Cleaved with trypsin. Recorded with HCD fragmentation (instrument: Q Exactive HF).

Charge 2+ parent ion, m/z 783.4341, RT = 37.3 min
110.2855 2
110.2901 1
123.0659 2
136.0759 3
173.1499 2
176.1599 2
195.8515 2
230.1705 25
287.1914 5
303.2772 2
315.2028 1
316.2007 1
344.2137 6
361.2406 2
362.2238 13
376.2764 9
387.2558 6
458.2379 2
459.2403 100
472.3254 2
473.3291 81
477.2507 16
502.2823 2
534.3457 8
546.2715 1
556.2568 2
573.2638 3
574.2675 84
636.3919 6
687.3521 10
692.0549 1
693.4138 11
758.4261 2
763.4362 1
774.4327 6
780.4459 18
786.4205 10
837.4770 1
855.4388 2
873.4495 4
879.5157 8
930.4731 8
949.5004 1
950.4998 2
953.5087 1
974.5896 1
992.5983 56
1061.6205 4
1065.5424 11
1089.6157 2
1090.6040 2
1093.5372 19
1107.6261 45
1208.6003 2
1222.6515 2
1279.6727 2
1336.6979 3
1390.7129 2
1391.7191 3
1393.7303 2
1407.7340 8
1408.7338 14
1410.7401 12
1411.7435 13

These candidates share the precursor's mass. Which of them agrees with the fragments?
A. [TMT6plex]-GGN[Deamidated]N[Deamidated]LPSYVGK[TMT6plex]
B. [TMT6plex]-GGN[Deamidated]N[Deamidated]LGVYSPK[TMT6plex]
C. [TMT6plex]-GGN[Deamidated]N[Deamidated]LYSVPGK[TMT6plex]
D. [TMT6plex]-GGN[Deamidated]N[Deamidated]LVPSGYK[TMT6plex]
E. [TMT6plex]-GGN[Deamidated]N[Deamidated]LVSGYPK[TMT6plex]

[TMT6plex]-GGN[Deamidated]N[Deamidated]LVSGYPK[TMT6plex], option E.

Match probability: 99%
Ion assignments: immonium Y 136.0759, tag ion 230.1705, b1 287.1914, b2 344.2137, y1 376.2764, b3 459.2403, y2 473.3291, a4 546.2715, b4-H2O 556.2568, b4 574.2675, y3 636.3919, b5 687.3521, y4 693.4138, a6 758.4261, p-H2O 2+ 774.4327, y5 780.4459, b6 786.4205, b7-H2O 855.4388, b7 873.4495, y6 879.5157, b8 930.4731, y7-H2O 974.5896, y7 992.5983, a9 1065.5424, y8-H2O 1089.6157, y8-NH3 1090.6040, b9 1093.5372, y8 1107.6261, y9 1222.6515, y10 1279.6727